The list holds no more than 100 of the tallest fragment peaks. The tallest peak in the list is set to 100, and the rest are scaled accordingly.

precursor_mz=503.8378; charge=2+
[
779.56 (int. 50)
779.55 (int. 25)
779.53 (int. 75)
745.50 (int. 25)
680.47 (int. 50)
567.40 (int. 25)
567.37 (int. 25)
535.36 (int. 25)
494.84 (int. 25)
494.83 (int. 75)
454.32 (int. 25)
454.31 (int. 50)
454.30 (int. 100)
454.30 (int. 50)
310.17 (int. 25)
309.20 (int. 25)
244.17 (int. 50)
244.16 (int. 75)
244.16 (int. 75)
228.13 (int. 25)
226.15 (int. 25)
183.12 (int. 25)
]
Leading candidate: QVVLIPIPK (confidence 0.99)
PTMs: none | Molecular formula: C49H87N11O11 | Precursor error: +2.4 ppm | Share of listed intensity explained: 50% | Bond coverage: 5 of 8 | Protein match: proline--tRNA ligase (CHLRE_10g429100v5, A0A2K3D9Q8) | Position in protein: 346-354 | Organism: Chlamydomonas reinhardtii | Measured neutral mass: 1005.661 Da | Order not shown by the fragments: Q1-V2, P6-I7, P8-K9
Labelled peaks: {"y2": 244.16, "y4": 454.30, "y5": 567.40, "y6": 680.47, "y7": 779.53, "b3-H2O": 309.20, "b5-H2O": 535.36, "b7-H2O": 745.50, "precursor-H2O++": 494.83}

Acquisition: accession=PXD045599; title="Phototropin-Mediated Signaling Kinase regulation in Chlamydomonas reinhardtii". Source organism: Chlamydomonas reinhardtii. The protein sample was treated with trypsin for digestion. Source instrument: TripleTOF 5600.